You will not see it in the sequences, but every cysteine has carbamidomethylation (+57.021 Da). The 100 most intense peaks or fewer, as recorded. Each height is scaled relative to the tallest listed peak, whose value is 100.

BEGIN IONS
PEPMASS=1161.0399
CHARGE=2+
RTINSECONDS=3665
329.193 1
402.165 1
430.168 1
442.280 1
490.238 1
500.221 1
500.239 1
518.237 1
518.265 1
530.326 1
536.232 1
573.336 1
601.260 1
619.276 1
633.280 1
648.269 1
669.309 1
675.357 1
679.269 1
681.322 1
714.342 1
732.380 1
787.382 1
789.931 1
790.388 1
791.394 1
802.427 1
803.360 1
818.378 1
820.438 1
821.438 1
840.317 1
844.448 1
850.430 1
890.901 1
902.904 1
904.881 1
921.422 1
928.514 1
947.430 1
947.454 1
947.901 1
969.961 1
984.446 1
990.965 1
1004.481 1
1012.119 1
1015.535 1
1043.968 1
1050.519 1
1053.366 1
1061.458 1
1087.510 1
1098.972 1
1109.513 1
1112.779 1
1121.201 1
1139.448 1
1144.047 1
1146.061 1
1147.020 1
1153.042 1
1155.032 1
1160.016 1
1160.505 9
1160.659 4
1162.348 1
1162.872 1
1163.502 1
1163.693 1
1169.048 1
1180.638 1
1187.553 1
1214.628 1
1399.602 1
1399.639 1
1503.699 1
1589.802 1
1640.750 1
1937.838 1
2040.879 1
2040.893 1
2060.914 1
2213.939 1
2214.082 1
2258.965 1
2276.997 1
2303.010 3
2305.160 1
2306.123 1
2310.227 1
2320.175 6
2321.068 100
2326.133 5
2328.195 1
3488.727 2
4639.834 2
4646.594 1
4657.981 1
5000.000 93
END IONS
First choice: FLQEYHECPICISSDIPGR
Certainty: tentative
Marked peaks: y3 = 329.193 | y4 = 442.280 | b4 = 518.265 | b5 = 681.322 | y7-NH3 = 714.342 | a6 = 790.388 | a6 iso1 = 791.394 | b6 = 818.378 | y8 = 844.448 | b7 = 947.430 | y9 = 1004.481 | y18++ = 1087.510 | y11 = 1214.628 | y13 = 1503.699 | y14 = 1640.750 | y17 = 2060.914 | p = 2321.068

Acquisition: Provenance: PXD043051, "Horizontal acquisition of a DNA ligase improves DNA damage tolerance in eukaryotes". Sample origin: Adineta vaga. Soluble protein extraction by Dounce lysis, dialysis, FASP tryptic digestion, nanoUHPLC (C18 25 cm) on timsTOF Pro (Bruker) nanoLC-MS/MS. Digestion protease: trypsin. Data acquired on timsTOF Pro.